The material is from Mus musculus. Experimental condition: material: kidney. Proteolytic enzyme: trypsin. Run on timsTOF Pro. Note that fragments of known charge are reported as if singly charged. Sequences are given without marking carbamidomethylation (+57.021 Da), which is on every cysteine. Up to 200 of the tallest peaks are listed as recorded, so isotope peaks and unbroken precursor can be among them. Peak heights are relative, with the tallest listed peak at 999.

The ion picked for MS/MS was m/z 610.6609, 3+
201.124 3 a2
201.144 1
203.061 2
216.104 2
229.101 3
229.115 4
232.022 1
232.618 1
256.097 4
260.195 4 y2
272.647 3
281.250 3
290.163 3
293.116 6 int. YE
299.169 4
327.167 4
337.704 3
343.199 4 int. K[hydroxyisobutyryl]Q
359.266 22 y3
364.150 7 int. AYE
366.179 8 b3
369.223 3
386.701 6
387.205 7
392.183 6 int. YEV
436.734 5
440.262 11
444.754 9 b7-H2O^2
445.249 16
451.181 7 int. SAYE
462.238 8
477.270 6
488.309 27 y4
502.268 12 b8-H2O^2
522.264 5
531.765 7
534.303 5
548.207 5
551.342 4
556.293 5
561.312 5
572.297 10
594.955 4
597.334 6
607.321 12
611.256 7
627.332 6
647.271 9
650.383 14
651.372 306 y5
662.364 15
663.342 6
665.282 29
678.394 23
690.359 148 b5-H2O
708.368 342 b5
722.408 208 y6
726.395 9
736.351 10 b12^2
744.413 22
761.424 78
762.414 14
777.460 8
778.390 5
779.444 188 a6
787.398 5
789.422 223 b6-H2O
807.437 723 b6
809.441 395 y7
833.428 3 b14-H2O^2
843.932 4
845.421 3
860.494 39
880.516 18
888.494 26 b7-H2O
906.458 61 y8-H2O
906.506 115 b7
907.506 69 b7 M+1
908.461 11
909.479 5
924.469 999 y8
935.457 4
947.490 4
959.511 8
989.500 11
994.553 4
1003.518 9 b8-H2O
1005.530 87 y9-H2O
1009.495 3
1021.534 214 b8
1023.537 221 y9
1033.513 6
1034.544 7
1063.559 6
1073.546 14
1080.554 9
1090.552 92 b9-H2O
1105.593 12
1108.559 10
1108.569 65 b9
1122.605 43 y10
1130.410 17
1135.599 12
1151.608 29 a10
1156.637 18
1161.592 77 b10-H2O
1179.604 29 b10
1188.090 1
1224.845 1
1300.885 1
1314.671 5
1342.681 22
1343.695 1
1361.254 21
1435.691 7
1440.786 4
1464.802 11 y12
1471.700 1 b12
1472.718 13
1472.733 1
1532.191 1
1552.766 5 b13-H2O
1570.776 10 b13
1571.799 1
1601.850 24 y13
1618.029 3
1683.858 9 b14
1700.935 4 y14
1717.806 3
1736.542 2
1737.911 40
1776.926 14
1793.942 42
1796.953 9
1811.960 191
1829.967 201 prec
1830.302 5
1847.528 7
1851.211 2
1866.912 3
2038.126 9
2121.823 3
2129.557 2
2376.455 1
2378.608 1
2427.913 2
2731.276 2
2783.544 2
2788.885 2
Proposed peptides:
1. EVHK[hydroxyisobutyryl]QVVDSAYEVIK (0.90)
Modifications: hydroxyisobutyrylation on K4 | Chemical formula: C82H132N20O27 | Calculated mass: 1828.9571 Da | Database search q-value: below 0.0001 | Protein's organism: Mus musculus | Precursor neutral mass: 1828.961 Da